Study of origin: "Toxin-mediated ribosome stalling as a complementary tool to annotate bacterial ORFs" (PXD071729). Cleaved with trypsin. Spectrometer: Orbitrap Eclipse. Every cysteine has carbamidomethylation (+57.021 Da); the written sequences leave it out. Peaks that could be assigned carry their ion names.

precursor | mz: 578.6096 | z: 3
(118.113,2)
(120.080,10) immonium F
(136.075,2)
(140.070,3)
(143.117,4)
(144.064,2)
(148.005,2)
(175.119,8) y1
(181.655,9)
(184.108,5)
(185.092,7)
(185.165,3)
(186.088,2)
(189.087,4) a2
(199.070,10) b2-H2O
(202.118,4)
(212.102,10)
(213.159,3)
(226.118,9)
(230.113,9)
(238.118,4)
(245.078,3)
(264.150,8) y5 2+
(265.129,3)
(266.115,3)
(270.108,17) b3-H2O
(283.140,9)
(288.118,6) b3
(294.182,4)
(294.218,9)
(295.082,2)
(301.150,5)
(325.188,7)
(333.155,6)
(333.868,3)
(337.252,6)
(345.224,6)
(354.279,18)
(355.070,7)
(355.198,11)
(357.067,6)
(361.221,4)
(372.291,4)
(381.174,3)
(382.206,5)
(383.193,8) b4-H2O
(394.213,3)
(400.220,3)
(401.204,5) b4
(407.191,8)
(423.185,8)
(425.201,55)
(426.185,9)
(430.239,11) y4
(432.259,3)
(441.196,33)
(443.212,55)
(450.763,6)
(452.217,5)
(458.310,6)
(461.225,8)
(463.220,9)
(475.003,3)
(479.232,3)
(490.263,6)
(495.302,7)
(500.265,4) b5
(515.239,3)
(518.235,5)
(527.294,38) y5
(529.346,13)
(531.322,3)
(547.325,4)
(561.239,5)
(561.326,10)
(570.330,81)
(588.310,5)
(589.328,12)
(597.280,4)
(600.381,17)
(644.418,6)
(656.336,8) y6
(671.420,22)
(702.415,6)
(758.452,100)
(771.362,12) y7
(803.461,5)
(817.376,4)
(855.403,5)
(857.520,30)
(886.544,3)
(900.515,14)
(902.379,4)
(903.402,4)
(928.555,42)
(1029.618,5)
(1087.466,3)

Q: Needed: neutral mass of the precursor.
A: 1732.807 Da, found by subtracting 1.00728 from the m/z and multiplying the difference by 3.

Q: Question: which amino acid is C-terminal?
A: It is arginine (R).

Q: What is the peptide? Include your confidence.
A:
* DTALVFGQMDEPPGTR - 99%
Apparently also in the isolation window: QTAVSAAALGLR (2+, m/z 579.34): b2 230.11, b3 301.15, y3 345.22, b4 400.22, y4 458.31, y5 529.35, y6 600.38, y7 671.42, y8 758.45, y9 857.52, y10 928.56